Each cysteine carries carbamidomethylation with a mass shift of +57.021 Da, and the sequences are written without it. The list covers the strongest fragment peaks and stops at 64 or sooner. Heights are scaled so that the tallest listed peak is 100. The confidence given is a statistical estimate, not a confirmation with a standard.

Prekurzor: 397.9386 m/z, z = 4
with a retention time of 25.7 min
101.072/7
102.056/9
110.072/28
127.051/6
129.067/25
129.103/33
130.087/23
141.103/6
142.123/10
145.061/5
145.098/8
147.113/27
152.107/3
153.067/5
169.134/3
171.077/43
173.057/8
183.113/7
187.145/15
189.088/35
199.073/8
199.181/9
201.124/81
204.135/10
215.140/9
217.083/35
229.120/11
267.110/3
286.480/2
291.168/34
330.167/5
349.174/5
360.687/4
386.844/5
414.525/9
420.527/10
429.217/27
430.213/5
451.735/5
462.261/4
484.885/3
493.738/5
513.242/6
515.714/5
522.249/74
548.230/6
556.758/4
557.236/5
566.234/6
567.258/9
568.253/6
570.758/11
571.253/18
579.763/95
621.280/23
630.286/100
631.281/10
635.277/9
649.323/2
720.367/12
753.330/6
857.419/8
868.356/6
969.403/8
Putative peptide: TDLTN[Deamidated]GEHARSDSGK (high)
Calculated mass: 1587.7125 Da | Share of listed intensity explained: 77% | Backbone bonds with an ion: 11 of 14 | Precursor neutral mass: 1587.725 Da | Residues whose order the peaks leave open: T1-D2, R10-D12
Marked peaks:
- 630.286: y12^2+
- 579.763: y11^2+
- 201.124: int(DL-CO)
- 522.249: y10^2+
- 217.083: b2
- 189.088: a2
- 291.168: y3
- 129.103: y1-H2O
- 110.072: imm H
- 429.217: y8^2+
- 147.113: y1
- 621.280: y12-H2O^2+
- 130.087: y1-NH3
- 571.253: y11-NH3^2+
- 187.145: int(LT-CO)
- 720.367: y7
- 570.758: y11-H2O^2+
- 229.120: int(DL)
- 420.527: y12^3+
- 204.135: y2
- 215.140: int(LT)
- 102.056: imm E
- 857.419: y8
- 199.073: b2-H2O
- 173.057: int(N[Deamidated]G)
- 127.051: int(SG-H2O)
- 513.242: y10-H2O^2+
- 145.061: int(SG)
- 493.738: y9^2+
- 330.167: b3
- 386.844: y11^3+
- 360.687: y7^2+
- 267.110: int(EH)
- 649.323: y6
- 286.480: y8^3+

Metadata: The sample under study is from Homo sapiens. Conditions of this sample: method: Q Exactive, LC-MS/MS. Peptides were generated by digestion with trypsin. Fragmented using HCD.